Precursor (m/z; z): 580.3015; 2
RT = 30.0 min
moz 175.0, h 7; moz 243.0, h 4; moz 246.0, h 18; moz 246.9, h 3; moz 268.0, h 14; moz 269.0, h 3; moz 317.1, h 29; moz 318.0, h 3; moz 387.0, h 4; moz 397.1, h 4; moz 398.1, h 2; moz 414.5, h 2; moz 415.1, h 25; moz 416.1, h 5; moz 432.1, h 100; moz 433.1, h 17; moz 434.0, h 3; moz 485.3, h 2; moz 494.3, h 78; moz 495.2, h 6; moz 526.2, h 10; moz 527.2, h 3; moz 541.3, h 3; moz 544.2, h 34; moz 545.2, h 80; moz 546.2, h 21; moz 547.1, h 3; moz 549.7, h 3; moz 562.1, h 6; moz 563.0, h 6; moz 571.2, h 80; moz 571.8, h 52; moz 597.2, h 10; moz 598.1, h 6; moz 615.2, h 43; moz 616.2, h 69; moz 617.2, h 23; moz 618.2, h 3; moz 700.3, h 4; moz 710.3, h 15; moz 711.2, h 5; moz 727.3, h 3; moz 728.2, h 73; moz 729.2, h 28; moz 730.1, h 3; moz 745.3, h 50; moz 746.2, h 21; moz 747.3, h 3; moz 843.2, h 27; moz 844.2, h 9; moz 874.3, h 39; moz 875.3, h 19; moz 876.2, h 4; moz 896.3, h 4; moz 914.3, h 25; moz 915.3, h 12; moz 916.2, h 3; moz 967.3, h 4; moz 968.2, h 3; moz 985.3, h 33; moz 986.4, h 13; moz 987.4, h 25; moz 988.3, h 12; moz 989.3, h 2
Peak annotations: y1 = 175.0; y2 = 246.0; y3 = 317.1; b5-18 = 526.2; b5 = 544.2; y5 = 545.2; y5 isotope = 546.2; prec-18^2 = 571.2; b6-18 = 597.2; b6 = 615.2; y6 = 616.2; y6 isotope = 617.2; b8 = 843.2; b8 isotope = 844.2; b9-18 = 896.3; b9 = 914.3; b9 isotope = 915.3; b10-18 = 967.3; b10-18 isotope = 968.2; b10 = 985.3; b10 isotope = 986.4
Hits: {"QDTKAADIAAR": "possible, 40%", "QDTKAAIDAAR": "unlikely, 15%", "ERM(ox)EGRPLR": "unlikely, 10%", "something unlisted": "unlikely, 35%"}
Observed mass: 1158.588 Da

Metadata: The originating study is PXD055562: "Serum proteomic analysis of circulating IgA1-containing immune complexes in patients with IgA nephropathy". Sample from Homo sapiens. Sample details: material: blood serum; extract: monomeric IgA1 fraction. Proteins were subjected to digestion with trypsin. The mass spectrometer used for acquisition was LTQ Orbitrap Velos. Expect fragment mass errors of up to 0.5 m/z.